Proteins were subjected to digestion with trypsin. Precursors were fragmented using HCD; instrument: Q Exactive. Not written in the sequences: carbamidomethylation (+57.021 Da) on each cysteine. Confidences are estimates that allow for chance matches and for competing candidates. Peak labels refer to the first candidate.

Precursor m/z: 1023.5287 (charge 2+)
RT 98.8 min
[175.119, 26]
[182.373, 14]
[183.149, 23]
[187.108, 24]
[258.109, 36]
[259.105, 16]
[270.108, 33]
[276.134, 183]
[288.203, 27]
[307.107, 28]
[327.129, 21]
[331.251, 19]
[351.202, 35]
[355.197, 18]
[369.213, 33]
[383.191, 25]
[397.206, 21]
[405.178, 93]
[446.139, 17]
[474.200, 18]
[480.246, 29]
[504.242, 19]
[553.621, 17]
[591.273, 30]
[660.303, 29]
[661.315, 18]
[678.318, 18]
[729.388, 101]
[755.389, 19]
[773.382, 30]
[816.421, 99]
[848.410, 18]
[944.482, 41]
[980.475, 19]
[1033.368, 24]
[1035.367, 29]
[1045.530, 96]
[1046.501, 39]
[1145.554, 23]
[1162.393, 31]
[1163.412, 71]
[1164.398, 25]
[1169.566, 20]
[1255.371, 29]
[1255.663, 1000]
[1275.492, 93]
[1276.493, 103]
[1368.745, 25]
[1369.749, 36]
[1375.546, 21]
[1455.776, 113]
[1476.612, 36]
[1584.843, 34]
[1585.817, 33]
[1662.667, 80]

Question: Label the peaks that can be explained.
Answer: 175.119 is y(1) +R, 288.203 is y(2) +L, 729.388 is y(6), 816.421 is y(7) +S, 944.482 is y(8) +Q, 1045.530 is y(9) +T, 1255.663 is y(11) +PL, 1368.745 is y(12) +L, 1455.776 is y(13) +S, 187.108 is b(2) +SV, 591.273 is b(5) +FQE, 678.318 is b(6) +S, 660.303 is b(6)-H2O, 773.382 is b(7)-H2O, 258.109 is internal QE, 276.134 is internal FQ, 405.178 is internal FQE, 504.242 is internal VFQE, 1369.749 is y(12) iso1

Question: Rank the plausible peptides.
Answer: SVFQESLPLTQSPSQELR 99%

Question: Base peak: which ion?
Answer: The peak at m/z 1255.663 comes from y(11), that is, the last 11 residues (PLTQSPSQELR), charge 1+.

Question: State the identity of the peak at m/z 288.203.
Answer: Peak m/z 288.203 -> y(2): the last 2 residues (LR), charge 1+.

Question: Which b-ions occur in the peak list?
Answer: b2, b5 and b6.